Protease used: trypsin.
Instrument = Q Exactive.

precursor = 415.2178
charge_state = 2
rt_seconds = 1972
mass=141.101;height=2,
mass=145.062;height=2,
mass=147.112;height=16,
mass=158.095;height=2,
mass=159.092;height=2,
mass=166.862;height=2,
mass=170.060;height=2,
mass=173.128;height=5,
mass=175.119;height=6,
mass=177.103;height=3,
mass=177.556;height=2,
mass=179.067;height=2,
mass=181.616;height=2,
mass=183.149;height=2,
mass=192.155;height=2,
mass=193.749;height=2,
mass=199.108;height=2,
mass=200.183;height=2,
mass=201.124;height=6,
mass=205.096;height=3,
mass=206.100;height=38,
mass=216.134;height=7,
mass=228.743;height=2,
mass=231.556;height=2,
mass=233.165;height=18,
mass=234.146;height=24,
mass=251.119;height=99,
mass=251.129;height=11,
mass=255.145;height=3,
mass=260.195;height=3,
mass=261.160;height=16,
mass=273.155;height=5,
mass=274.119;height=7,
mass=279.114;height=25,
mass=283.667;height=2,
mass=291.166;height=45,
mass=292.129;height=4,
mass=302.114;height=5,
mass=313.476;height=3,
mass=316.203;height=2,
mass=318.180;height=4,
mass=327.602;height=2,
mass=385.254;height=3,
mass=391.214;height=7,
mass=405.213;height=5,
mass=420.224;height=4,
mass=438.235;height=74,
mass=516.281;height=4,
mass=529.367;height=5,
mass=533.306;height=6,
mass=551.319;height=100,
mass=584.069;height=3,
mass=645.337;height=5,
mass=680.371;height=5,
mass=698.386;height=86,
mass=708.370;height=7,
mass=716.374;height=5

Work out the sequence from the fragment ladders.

The precursor ion at m/z 415.2178 carries charge 2+, so its neutral mass is 828.421 Da.

y series from the C-terminal end, starting value H2O + H+ (19.018):
y1 147.112: +128.094 = K
y2 234.146: +87.034 = S
y3 291.166: +57.020 = G
y4 438.235: +147.069 = F
y5 551.319: +113.084 = L/I
y6 698.386: +147.067 = F
Mass difference, last y ion to MH+: 131.04 = M

Record: peptide MFLFGSK, matched; mass 828.420 Da, calculated. Caveat: nothing in these steps tells L from I.

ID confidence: secure, 99%
Matched peaks:
145.062: int. GS
147.112: y1
177.103: int. FG-CO
205.096: int. FG
216.134: y2-H2O
233.165: int. FL-CO
234.146: y2
251.119: a2
261.160: int. FL
273.155: y3-H2O
274.119: int. FGS-H2O
279.114: b2
291.166: y3
292.129: int. FGS
318.180: int. LFG
405.213: int. LFGS
420.224: y4-H2O
438.235: y4
533.306: y5-H2O
551.319: y5
680.371: y6-H2O
698.386: y6